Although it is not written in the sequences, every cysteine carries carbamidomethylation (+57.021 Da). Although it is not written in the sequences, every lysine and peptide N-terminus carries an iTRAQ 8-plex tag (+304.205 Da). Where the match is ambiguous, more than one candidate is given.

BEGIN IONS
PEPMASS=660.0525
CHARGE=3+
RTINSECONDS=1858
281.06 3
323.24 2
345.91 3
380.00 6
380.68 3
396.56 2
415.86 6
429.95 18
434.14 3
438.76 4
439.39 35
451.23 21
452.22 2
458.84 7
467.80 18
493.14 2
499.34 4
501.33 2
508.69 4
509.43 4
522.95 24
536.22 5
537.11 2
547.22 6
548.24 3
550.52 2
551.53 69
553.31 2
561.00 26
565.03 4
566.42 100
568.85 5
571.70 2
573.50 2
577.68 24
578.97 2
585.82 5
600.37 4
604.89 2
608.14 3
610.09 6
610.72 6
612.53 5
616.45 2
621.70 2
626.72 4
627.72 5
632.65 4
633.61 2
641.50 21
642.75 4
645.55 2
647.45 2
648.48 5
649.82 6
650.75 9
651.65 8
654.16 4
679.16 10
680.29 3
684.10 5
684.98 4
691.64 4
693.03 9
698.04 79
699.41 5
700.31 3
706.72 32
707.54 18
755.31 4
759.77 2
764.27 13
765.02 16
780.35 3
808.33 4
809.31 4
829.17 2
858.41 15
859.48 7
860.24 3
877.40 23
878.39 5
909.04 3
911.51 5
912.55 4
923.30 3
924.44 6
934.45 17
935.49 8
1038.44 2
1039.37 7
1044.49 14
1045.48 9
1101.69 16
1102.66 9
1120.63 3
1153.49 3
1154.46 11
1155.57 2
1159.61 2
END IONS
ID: HGIFVWGPTIDK (secure)
Mods: only the fixed ones; Molecular formula: C80[13C]14H144N22[15N]2O22; Monoisotopic mass: 1977.1297 Da; Error: +3.0 ppm; Share of listed intensity explained: 60%; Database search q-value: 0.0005; Source protein: Methylthioribulose-1-phosphate dehydratase (MDE1, P47095)
Fragment assignments:
y2 566.42
b10-H2O++ 698.04
b7++ 551.53
y5++ 439.39
b10++ 706.72
y7++ 561.00
b6++ 522.95
y5 877.40
y1 451.23
b9-H2O++ 641.50
b5++ 429.95
y6++ 467.80
y6 934.45
b5 858.41
b6 1044.49
b11++ 764.27
b9++ 650.75
b6 isotope 1045.48
y6 isotope 935.49
y5 isotope 878.39
y7 1120.63
y4 780.35
y1 isotope 452.22

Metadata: This one is from Saccharomyces cerevisiae. The protein sample was treated with trypsin for digestion. Note that fragmentation was by CID. Low-resolution MS/MS; allow 0.5 m/z on fragment masses.